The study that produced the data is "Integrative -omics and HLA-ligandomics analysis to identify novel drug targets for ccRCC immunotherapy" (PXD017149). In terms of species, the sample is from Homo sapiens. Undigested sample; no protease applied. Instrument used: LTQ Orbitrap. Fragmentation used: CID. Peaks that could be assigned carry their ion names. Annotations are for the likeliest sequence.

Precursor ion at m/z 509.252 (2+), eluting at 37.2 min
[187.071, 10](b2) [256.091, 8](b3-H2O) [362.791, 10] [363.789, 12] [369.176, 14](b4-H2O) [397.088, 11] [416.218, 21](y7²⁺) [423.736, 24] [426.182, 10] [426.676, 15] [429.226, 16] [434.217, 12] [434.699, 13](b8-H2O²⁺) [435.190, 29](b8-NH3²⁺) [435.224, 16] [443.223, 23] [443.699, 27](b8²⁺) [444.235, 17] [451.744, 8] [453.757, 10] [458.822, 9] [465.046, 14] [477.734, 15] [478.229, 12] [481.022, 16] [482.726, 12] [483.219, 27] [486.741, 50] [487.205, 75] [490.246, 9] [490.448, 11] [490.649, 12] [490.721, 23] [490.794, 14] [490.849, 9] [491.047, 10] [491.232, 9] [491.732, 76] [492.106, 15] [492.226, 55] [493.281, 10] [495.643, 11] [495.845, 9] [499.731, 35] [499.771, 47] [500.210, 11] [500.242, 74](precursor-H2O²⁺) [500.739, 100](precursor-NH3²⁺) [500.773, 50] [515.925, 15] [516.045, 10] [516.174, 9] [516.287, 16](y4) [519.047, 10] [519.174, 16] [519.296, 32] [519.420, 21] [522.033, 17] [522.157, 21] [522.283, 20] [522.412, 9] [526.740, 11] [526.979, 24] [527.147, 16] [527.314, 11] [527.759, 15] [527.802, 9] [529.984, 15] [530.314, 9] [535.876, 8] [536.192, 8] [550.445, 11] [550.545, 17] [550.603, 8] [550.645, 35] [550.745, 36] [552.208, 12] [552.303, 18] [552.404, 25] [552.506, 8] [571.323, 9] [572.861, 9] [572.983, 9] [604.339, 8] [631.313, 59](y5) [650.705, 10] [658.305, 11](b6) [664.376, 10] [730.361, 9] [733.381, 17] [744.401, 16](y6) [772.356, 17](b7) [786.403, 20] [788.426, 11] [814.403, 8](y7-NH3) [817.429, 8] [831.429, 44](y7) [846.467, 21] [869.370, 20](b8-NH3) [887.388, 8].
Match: GESIDRNNL
Match confidence: 99%
Not ruled out: none in contention
Molecular formula: C40H68N14O17 | Cleavages seen: 7 of 8 | From protein: Pleckstrin homology domain-containing family A member 1 (PLEKHA1, Q9HB21) | Residues: 164-172 | Protein's organism: Homo sapiens | Order not shown by the fragments: G1-E2